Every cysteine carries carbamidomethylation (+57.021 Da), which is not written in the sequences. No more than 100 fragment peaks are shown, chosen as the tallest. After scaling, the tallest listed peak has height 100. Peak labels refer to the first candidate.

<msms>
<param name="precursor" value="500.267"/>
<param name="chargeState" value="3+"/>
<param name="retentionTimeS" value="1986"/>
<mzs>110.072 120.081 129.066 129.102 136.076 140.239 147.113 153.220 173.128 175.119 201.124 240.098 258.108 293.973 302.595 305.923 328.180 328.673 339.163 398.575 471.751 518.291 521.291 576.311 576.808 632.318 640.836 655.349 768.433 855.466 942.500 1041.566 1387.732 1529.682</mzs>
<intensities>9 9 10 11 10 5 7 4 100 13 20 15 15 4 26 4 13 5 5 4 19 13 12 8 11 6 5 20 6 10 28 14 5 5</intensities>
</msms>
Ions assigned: 175.119 y1+ +R, 518.291 y4+ +ETI, 655.349 y5+ +H, 328.180 y5++, 768.433 y6+ +L, 855.466 y7+ +S, 942.500 y8+ +S, 471.751 y8++, 1041.566 y9+ +V, 521.291 y9++, 201.124 b2+ +SL, 576.311 y10-H2O++, 576.808 y10-NH3++, 640.836 y11-H2O++, 173.128 a2+, 240.098 int. EQ-H2O, 258.108 int. EQ, 110.072 imm(H)
Peptide: SLEQVSSLHETIR
Conf.: confident, 99%
Lower-ranked matches: none close
Theoretical neutral mass: 1497.7787 Da
Explained intensity: 73%
Cleavages seen: 8 of 12
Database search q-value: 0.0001
Precursor neutral mass: 1497.779 Da
Residues the ladder does not order: S1-L2, E3-Q4, E10-I12

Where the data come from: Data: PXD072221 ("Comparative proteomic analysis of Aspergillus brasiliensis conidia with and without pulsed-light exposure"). Sample from Aspergillus brasiliensis CBS 101740. Sample details: strain: CBS 101740; material: conidia; treatment: untreated control; dose: 0 J/cm2. The peptides result from digestion with trypsin. The data come from Q Exactive HF.